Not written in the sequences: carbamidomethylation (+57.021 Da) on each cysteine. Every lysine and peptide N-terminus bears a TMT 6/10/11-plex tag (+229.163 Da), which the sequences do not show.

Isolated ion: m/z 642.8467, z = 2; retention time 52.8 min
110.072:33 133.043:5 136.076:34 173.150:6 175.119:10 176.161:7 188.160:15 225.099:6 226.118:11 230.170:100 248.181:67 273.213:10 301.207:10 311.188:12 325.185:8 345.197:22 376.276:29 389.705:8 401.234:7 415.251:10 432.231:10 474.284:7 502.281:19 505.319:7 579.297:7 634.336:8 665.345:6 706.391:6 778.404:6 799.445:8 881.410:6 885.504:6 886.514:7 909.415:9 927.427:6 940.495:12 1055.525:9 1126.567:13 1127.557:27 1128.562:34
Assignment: DSFSNEK [99%]
Modified residues: only the fixed ones; Molecular formula: C50[13C]8H91N11[15N]2O19; Error: +2.0 ppm; Intensity explained: 34%; Source protein: Attractin (ATRN, A0ABI7Y719); Protein's organism: Felis catus; Observed mass: 1283.679 Da; Order taken from the database: S4-N5
Labelled peaks: 230.17 (cleaved tag); 345.20 (b1); 376.28 (y1); 432.23 (b2); 505.32 (y2); 579.30 (b3); 634.34 (parent-NH3(2+)); 706.39 (y4); 909.42 (b6); 940.50 (y6)

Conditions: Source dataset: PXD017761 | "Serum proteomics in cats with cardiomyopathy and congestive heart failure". The sample was prepared from Felis catus. Conditions of this sample: material: serum. The sample was digested using trypsin. These spectra were measured on Q Exactive.